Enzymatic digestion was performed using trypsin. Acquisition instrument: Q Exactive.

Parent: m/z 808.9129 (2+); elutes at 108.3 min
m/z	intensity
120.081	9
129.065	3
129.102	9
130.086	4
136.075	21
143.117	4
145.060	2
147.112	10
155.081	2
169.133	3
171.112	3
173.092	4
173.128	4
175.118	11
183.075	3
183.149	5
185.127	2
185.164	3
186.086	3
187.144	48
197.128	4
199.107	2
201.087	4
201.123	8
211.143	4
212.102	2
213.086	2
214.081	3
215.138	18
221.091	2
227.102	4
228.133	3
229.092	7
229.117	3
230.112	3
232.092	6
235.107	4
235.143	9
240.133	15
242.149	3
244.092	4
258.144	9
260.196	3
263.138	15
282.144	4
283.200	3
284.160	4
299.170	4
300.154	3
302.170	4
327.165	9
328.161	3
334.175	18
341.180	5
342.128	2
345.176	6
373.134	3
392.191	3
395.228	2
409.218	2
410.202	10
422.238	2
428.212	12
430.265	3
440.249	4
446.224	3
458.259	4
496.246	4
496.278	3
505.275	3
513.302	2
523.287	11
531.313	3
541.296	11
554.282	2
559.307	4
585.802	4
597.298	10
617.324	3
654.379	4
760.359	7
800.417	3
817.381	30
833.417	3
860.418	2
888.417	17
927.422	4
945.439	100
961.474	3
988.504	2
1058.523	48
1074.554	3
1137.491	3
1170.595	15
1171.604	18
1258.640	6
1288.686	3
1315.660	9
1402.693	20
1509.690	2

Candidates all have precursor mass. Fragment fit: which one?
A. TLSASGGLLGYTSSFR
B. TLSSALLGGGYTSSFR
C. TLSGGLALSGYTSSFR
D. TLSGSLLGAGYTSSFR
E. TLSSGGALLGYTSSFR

Option D. Matches among the b and y ions: 10 for A, 10 for B, 11 for C, 17 for D and 12 for E.

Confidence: 0.90
Annotated peaks: immonium F (120.081), internal GA (129.065), immonium Y (136.075), internal LG-CO (143.117), internal SG (145.060), internal LG (171.112), internal LS-CO (173.128), y1 (175.118), internal GAG (186.086), a2 (187.144), b2-H2O (197.128), internal LS (201.123), internal SGS-H2O (214.081), b2 (215.138), internal GY (221.091), internal SGS (232.092), internal SF (235.107), internal LSG-H2O (240.133), internal LGA (242.149), internal LSG (258.144), b3-H2O (284.160), internal LGAG (299.170), b3 (302.170), b4-H2O (341.180), internal LSGS (345.176), y3-NH3 (392.191), y3 (409.218), b5-H2O (428.212), b5 (446.224), y4 (496.246), a6 (531.313), b6-H2O (541.296), b6 (559.307), y5 (597.298), b7-H2O (654.379), y6 (760.359), y7 (817.381), y8 (888.417), y9-H2O (927.422), y9 (945.439), y10 (1058.523), y11 (1171.604), y12 (1258.640), y13 (1315.660), y14 (1402.693)